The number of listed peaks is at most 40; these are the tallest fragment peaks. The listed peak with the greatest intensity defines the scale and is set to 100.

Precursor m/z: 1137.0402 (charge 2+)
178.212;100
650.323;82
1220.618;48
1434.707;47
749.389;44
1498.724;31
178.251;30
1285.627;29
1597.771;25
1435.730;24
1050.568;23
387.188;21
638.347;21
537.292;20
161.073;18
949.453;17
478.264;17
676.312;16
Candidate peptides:
* GMVESTAVDVSM[Oxidation]TTVVGDTMVK (90%)
Modifications: oxidation on M12; Monoisotopic mass: 2272.0637 Da; Cleavages seen: 6 of 21; From protein: Uncharacterized protein (I4F81_009581, A0ACC3CAQ7); Precursor neutral mass: 2272.066 Da; Residues whose order the peaks leave open: G1-A7, D9-M12, T13-V15, G17-D18, T19-K22
Fragment annotation: 161.073 [a2+], 387.188 [internal-TAVD], 478.264 [y4+], 650.323 [y6+], 676.312 [b7+], 749.389 [y7+], 1050.568 [y10+], 1220.618 [y12-CH4SO+], 1498.724 [y14+], 1597.771 [y15+]

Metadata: This one is from Pyropia haitanensis. The sample: material: thalli; treatment: desiccation to 5% relative water content. Digested with trypsin. Fragmentation by HCD; spectra measured on Orbitrap Fusion Lumos.